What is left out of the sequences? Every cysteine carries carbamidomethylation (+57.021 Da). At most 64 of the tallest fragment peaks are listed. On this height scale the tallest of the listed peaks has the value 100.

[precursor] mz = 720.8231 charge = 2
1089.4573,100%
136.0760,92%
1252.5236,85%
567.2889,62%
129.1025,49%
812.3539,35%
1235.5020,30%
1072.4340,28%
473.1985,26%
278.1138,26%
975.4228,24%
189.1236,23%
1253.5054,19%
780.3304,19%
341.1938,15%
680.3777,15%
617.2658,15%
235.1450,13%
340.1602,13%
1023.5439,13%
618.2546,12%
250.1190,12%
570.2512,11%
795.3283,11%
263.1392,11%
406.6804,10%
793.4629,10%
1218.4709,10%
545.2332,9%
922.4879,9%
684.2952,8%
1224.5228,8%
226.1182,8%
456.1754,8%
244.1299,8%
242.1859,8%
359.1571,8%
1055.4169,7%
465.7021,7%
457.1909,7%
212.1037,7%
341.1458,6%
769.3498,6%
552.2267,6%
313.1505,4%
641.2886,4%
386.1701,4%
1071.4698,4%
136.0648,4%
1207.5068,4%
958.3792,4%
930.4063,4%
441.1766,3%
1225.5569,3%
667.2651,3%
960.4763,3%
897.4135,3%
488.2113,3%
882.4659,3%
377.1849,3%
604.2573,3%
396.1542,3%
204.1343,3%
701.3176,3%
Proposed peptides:
- DKDNPNQYNYVA (high, 99%)
Modifications: none
Chemical formula: C62H89N17O23
Residues whose order the peaks leave open: D1-K2, V11-A12
What each peak is:
m/z 136.0760: Y immonium
m/z 189.1236: y2
m/z 212.1037: internal NP
m/z 226.1182: b2-H2O
m/z 235.1450: internal YV-CO
m/z 244.1299: b2
m/z 250.1190: internal YN-CO
m/z 263.1392: internal YV
m/z 278.1138: internal YN
m/z 340.1602: internal PNQ
m/z 341.1458: b3-H2O
m/z 359.1571: b3
m/z 377.1849: internal NYV
m/z 406.6804: b7++
m/z 441.1766: internal YNY
m/z 456.1754: b4-NH3
m/z 473.1985: b4
m/z 488.2113: b8++
m/z 545.2332: b9++
m/z 570.2512: b5
m/z 617.2658: internal PNQYN
m/z 618.2546: b10-NH3++
m/z 667.2651: b6-NH3
m/z 684.2952: b6
m/z 780.3304: internal PNQYNY
m/z 795.3283: b7-NH3
m/z 812.3539: b7
m/z 975.4228: b8
m/z 1072.4340: b9-NH3
m/z 1089.4573: b9
m/z 1224.5228: a10
m/z 1235.5020: b10-NH3
m/z 1252.5236: b10

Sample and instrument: Species in the dataset: Spodoptera frugiperda and Trichoplusia ni. Conditions of this sample: strain: High Five; material: cells; extract: tryptic peptides, high pH reversed-phase prefractionated; method: MaxQuant Andromeda peak list, HCD FTMS. Proteolytic enzyme: trypsin. The software merged each recognised isotope cluster into one peak at charge 1.